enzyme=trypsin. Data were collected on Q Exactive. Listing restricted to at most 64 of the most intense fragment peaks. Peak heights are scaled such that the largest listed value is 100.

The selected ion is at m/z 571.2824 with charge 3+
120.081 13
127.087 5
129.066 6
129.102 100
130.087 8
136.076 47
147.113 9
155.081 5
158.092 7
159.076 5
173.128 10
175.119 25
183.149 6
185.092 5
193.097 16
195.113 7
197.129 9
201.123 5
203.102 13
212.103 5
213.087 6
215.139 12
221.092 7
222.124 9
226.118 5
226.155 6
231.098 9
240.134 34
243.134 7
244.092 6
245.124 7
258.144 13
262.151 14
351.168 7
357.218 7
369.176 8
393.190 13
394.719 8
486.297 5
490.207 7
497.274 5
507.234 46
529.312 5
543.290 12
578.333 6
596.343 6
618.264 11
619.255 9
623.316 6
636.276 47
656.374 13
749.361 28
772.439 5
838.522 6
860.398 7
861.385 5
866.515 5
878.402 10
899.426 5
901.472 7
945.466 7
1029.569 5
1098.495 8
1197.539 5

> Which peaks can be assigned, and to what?
175.119 y1 +R, 262.151 y2 +S, 393.190 y3 +M, 507.234 y4 +N, 636.276 y5 +E, 749.361 y6 +L, 878.402 y7 +E, 1098.495 y9 +GY, 258.144 b2 +EK, 158.092 y1-NH3, 245.124 y2-NH3, 490.207 y4-NH3, 618.264 y5-H2O, 619.255 y5-NH3, 860.398 y7-H2O, 240.134 b2-H2O, 369.176 b3-H2O, 185.092 b3-H2O^2, 497.274 b4-H2O, 596.343 b5-H2O, 945.466 b8-H2O, 193.097 GY-CO internal, 215.139 EL-CO internal, 221.092 GY internal, 243.134 EL internal, 244.092 EN internal, 136.076 imm. Y

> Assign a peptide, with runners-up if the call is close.
1. EKEKVGYELENMSR (confidence 0.99)

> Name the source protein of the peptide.
26S proteasome regulatory subunit RPN2 (AA0117_g11112, A0A177E5A1, Alternaria alternata), residues 986 to 999.

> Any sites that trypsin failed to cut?
2 left uncut: after K2 and K4.